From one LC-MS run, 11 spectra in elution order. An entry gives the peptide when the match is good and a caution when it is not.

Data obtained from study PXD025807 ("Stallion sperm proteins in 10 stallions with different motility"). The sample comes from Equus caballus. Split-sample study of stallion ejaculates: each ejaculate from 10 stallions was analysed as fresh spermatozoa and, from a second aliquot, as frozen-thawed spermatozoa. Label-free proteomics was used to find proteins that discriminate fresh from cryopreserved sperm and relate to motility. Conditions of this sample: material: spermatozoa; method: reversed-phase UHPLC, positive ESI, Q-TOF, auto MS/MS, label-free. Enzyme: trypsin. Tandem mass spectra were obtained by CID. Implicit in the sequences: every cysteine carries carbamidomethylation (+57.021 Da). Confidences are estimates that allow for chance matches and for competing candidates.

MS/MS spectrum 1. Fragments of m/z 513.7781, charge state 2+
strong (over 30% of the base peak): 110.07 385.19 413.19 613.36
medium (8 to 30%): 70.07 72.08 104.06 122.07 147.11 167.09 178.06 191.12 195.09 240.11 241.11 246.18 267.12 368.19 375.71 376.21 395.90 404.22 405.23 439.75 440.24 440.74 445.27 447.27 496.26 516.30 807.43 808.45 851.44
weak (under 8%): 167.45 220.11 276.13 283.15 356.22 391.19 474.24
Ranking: no reliable match

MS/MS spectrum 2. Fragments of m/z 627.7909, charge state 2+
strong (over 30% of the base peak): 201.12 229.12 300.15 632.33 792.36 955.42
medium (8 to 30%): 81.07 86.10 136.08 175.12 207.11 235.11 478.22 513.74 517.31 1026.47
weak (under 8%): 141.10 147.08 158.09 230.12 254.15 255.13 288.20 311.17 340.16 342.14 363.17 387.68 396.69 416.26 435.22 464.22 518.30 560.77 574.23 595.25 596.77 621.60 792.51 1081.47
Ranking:
- DIAYCDTQLR [secure]
Annotated peaks: 86.10: imm(L/I) | 136.08: imm(Y) | 158.09: y1-17 | 175.12: y1 | 201.12: a2 | 229.12: b2 | 235.11: int AY | 288.20: y2 | 300.15: b3 | 387.68: y6-18^2+ | 396.69: y6^2+ | 416.26: y3 | 478.22: y7^2+ | 513.74: y8^2+ | 517.31: y4 | 632.33: y5 | 792.36: y6 | 955.42: y7 | 1026.47: y8

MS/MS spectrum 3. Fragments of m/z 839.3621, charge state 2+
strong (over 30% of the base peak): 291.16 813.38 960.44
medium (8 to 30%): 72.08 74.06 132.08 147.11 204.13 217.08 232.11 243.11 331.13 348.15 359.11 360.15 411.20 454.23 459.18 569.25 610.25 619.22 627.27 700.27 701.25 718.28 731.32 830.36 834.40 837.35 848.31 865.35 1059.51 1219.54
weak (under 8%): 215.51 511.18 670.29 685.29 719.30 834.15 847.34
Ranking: not identified

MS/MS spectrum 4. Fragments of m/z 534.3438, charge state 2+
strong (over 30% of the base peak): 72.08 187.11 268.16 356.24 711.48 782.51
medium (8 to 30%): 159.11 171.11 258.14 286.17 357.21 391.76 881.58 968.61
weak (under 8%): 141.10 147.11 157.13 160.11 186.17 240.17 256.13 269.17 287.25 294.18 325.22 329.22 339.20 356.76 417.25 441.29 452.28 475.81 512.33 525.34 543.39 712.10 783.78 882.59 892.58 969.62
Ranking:
- VSVAPALGLIK [secure]
Annotated peaks: 72.08: imm(V) | 147.11: y1 | 159.11: a2 | 171.11: int VA | 187.11: b2 | 258.14: int SVA | 268.16: b3-18 | 286.17: b3 | 329.22: a4 | 339.20: b4-18 | 356.24: y7^2+ | 357.21: b4 | 391.76: y8^2+ | 441.29: y9^2+ | 452.28: int PALGL | 475.81: y10-18^2+ | 525.34: p-18^2+ | 543.39: y5 | 711.48: y7 | 782.51: y8 | 881.58: y9 | 968.61: y10

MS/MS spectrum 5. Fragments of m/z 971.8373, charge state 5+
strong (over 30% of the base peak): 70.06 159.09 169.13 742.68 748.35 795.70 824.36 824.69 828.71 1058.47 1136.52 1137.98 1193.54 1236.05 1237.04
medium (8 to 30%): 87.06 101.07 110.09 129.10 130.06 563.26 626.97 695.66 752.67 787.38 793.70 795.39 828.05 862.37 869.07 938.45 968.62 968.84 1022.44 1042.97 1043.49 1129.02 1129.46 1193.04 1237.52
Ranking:
- RPPNCDIYKDVLHCTNTWNPVCATDDITYHNICTFCQQK [uncertain]
Annotated peaks: 70.06: imm(P) | 87.06: imm(N) | 101.07: imm(Q) | 129.10: y1-18 | 159.09: imm(W) | 563.26: y4 | 695.66: b17^3+ | 795.70: b19^3+ | 824.36: y20^3+ | 824.69: y20^3+ isotope | 828.05: b20^3+ | 862.37: y21^3+ | 1022.44: y16^2+ | 1042.97: b17^2+ | 1129.46: y18-17^2+ | 1137.98: y18^2+ | 1193.04: b19^2+ | 1193.54: b19^2+ isotope | 1236.05: y20^2+

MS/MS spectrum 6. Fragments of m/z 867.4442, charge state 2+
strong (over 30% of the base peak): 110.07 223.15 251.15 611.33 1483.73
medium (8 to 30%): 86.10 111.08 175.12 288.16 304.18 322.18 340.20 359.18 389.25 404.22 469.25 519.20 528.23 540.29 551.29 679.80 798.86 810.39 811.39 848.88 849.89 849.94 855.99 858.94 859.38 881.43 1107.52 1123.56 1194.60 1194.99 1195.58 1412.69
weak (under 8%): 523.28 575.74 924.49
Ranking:
- HIAFAALEAVCFQTR [secure]
Annotated peaks: 86.10: imm(L/I) | 110.07: imm(H) | 175.12: y1 | 223.15: a2 | 251.15: b2 | 304.18: b3-18 | 322.18: b3 | 404.22: y3 | 469.25: b4 | 540.29: b5 | 551.29: y4 | 611.33: b6 | 810.39: y6 | 858.94: p-17^2+ | 881.43: y7 | 924.49: b9 | 1123.56: y9 | 1194.60: y10 | 1412.69: y12 | 1483.73: y13

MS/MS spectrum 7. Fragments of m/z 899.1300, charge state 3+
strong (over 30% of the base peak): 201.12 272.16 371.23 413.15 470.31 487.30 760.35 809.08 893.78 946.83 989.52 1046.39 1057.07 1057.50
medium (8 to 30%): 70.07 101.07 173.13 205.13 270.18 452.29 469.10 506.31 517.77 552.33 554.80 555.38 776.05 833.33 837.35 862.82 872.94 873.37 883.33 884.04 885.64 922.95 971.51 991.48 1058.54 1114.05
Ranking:
- SLAVVLMHSYTWAQHEQQVGALAR [probable]
Annotated peaks: 173.13: a2 | 201.12: b2 | 270.18: int AVV | 272.16: b3 | 371.23: b4 | 452.29: b5-18 | 487.30: y5 | 554.80: y10^2+ | 922.95: y16^2+ | 971.51: y9 | 991.48: b17^2+

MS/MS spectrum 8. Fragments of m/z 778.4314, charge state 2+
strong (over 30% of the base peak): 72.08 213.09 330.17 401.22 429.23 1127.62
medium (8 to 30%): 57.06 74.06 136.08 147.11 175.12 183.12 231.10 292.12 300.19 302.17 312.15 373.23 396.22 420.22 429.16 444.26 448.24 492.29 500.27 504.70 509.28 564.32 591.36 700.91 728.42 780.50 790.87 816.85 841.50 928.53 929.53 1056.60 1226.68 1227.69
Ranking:
- [Acetyl]-STVVAQSLHVFGLR [secure]
Annotated peaks: 72.08: imm(V) | 74.06: imm(T) | 175.12: y1 | 213.09: b2-18 | 231.10: b2 | 300.19: int TVV | 302.17: a3 | 312.15: b3-18 | 330.17: b3 | 429.23: b4 | 492.29: y4 | 500.27: b5 | 564.32: y10^2+ | 591.36: y5 | 728.42: y6 | 841.50: y7 | 928.53: y8 | 929.53: y8 isotope | 1056.60: y9 | 1127.62: y10 | 1226.68: y11

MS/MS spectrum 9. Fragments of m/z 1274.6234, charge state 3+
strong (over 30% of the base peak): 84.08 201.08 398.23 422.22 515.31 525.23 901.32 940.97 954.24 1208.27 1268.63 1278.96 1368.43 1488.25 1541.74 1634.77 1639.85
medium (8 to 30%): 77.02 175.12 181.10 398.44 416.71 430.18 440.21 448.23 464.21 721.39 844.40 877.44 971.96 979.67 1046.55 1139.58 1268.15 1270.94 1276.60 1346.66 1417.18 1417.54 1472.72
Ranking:
- AEKSEEYAEQLHVQLADKDLYVAEALSTLESWR [uncertain]
Annotated peaks: 84.08: imm(K-17) | 175.12: y1 | 201.08: b2 | 448.23: y3 | 1268.63: p-18^3+ | 1472.72: b26^2+

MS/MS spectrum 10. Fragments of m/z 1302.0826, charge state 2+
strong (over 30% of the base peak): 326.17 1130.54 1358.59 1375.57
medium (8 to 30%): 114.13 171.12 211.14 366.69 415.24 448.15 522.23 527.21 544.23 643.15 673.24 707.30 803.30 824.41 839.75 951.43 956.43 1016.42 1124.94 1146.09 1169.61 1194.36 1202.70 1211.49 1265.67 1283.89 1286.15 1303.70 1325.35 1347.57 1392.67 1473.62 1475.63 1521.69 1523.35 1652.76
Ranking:
- DNSNLYMIMEYVPGGEMFSHLR [probable]
Annotated peaks: 522.23: int NLYM | 527.21: b5-17 | 544.23: b5 | 707.30: b6 | 951.43: b8 | 1130.54: y10 | 1211.49: b10 | 1392.67: y12 | 1473.62: b12 | 1521.69: y13 | 1652.76: y14

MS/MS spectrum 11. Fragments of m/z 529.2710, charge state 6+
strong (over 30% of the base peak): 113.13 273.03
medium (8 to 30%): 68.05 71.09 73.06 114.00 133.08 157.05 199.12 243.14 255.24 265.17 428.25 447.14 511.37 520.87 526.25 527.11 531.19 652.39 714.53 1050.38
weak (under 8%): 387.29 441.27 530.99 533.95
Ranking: unidentified